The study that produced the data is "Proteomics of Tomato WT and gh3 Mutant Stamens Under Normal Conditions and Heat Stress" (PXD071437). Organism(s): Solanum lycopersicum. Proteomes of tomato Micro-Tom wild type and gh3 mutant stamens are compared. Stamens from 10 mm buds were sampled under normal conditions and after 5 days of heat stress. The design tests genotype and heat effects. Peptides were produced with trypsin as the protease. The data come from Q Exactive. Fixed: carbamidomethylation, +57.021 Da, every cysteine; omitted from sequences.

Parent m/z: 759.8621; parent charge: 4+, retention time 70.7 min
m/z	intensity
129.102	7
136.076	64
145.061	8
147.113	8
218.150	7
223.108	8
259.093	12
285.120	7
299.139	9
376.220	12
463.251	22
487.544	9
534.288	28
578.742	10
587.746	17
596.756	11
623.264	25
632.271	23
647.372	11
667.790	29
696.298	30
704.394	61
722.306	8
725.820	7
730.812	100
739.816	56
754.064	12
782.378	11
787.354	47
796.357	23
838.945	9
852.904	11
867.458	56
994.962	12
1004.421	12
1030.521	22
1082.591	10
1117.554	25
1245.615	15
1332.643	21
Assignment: DDNGHGTHVASTAAGSLISGASYYGLASGTAK (99%)
PTMs: none | Formula: C128H198N38O48 | Calculated mass: 3035.4221 Da | Precursor mass error: -0.9 ppm | Intensity explained: 87% | Bonds covered: 19 of 31 | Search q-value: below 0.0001 | From protein: Uncharacterized protein (LOC101244074, A0A3Q7H3L3) | Position in protein: 210-241
Peaks accounted for:
129.102	7	y(1)-18
136.076	64	imm Y
145.061	8	int GS
147.113	8	y(1)
218.150	7	y(2)
223.108	8	none
259.093	12	none
285.120	7	none
299.139	9	none
376.220	12	y(4)
463.251	22	y(5)
487.544	9	none
534.288	28	y(6)
578.742	10	none
587.746	17	b(12)-18^2
596.756	11	b(12)^2
623.264	25	b(13)-18^2
632.271	23	b(13)^2
647.372	11	y(7)
667.790	29	b(14)^2
696.298	30	b(15)^2
704.394	61	y(8)
722.306	8	none
725.820	7	none
730.812	100	b(16)-18^2
739.816	56	b(16)^2
754.064	12	none
782.378	11	none
787.354	47	b(17)-18^2
796.357	23	b(17)^2
838.945	9	none
852.904	11	b(18)^2
867.458	56	y(9)
994.962	12	b(22)-18^2
1004.421	12	b(10)
1030.521	22	y(10)
1082.591	10	none
1117.554	25	y(11)
1245.615	15	y(13)
1332.643	21	y(14)